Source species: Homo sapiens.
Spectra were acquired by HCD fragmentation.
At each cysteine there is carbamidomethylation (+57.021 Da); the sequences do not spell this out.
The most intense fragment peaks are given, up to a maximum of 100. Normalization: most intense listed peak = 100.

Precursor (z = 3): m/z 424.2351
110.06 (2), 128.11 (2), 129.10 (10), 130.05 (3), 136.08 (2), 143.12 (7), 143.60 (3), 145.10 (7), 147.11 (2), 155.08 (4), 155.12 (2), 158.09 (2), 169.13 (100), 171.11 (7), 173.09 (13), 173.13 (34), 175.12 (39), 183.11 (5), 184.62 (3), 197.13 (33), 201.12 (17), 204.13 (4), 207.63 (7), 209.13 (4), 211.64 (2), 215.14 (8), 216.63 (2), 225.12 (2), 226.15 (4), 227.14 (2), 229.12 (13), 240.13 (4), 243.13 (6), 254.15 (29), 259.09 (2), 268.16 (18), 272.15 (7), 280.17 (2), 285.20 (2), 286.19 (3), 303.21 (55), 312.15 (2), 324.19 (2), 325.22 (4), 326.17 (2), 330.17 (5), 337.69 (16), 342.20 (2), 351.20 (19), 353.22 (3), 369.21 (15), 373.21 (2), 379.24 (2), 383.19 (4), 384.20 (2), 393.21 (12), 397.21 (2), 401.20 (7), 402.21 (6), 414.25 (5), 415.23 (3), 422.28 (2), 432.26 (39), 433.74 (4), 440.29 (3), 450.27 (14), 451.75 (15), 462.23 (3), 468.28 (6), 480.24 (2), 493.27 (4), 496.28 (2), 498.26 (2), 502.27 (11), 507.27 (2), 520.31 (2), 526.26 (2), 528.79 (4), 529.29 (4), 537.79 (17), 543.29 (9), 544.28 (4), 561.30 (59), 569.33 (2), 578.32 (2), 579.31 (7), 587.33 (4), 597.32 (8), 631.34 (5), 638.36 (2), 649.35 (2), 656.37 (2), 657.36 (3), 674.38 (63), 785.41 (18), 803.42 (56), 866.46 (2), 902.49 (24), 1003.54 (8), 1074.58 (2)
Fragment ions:
175.12  y1 +R
303.21  y2 +K
432.26  y3 +E
216.63  y3^2+
561.30  y4 +E
674.38  y5 +L
337.69  y5^2+
803.42  y6 +E
402.21  y6^2+
902.49  y7 +V
451.75  y7^2+
1003.54  y8 +T
502.27  y8^2+
1074.58  y9 +A
537.79  y9^2+
587.33  y10^2+ +V
197.13  b2 +PV
268.16  b3 +A
369.21  b4 +T
468.28  b5 +V
597.32  b6 +E
158.09  y1-NH3
285.20  y2-H2O
286.19  y2-NH3
143.60  y2-NH3^2+
414.25  y3-H2O
415.23  y3-NH3
207.63  y3-H2O^2+
543.29  y4-H2O
272.15  y4-H2O^2+
656.37  y5-H2O
785.41  y6-H2O
393.21  y6-H2O^2+
493.27  y8-H2O^2+
528.79  y9-H2O^2+
578.32  y10-H2O^2+
351.20  b4-H2O
450.27  b5-H2O
579.31  b6-H2O
169.13  a2
440.29  a5
569.33  a6
143.12  VA-CO internal
145.10  AT-CO internal
155.08  AT-H2O internal
171.11  VA internal
173.09  AT internal
173.13  TV-CO internal
183.11  TV-H2O internal
201.12  TV internal
215.14  EL-CO internal
225.12  EL-H2O internal
229.12  VE internal
243.13  EL internal
259.09  EE internal
312.15  TVE-H2O internal
324.19  VEL-H2O internal
330.17  TVE internal
342.20  VEL internal
401.20  ATVE internal
529.29  y9-H2O^2+ isotope
First choice: PVATVELEEKR, 99%
Mods: none; Elemental formula: C55H95N15O19; Error: -7.4 ppm; Protein: RNA polymerase II elongation factor ELL3 (ELL3, Q9HB65); Location: 220-230; Neutral mass: 1269.683 Da